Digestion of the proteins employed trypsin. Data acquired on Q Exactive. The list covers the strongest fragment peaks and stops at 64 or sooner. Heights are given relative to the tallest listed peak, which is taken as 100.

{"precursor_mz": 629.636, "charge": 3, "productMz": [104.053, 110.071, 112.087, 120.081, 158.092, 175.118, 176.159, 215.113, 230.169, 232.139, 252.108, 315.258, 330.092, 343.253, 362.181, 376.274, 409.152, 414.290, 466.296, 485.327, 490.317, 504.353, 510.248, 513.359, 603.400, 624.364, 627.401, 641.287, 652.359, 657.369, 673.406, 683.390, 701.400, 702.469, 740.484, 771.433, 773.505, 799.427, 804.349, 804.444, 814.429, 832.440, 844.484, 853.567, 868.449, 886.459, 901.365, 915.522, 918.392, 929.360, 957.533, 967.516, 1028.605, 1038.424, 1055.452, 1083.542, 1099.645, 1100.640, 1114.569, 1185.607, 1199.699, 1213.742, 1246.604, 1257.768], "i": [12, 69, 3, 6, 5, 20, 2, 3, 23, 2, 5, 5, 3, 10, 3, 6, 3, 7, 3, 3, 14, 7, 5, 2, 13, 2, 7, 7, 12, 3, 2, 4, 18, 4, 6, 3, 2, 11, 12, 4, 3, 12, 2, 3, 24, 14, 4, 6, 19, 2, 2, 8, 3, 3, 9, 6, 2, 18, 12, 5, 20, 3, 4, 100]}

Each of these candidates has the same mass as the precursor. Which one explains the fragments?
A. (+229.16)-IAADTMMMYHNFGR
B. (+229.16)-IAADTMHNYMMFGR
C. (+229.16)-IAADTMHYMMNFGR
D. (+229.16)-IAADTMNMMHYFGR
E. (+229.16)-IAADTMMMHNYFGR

(+229.16)-IAADTMHNYMMFGR, choice B. The number of matched b and y ions is 8 for A, 14 for B, 9 for C, 8 for D and 8 for E.

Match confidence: 0.99
Peak assignments: Imm-M = 104.053 | Imm-H = 110.071 | Imm-R-NH3 = 112.087 | Imm-F = 120.081 | y1-NH3 = 158.092 | y1 = 175.118 | y2-NH3 = 215.113 | cleaved tag = 230.169 | y2 = 232.139 | internal-HN = 252.108 | a1 = 315.258 | b1 = 343.253 | y3-NH3 = 362.181 | internal-NYM = 409.152 | b2 = 414.290 | b3 = 485.327 | y4 = 510.248 | y5 = 641.287 | a5 = 673.406 | b5-H2O = 683.390 | b5 = 701.400 | y6 = 804.349 | a6 = 804.444 | b6-H2O = 814.429 | b6 = 832.440 | y7-NH3 = 901.365 | y7 = 918.392 | y8-NH3 = 1038.424 | y8 = 1055.452 | b8 = 1083.542 | b9 = 1246.604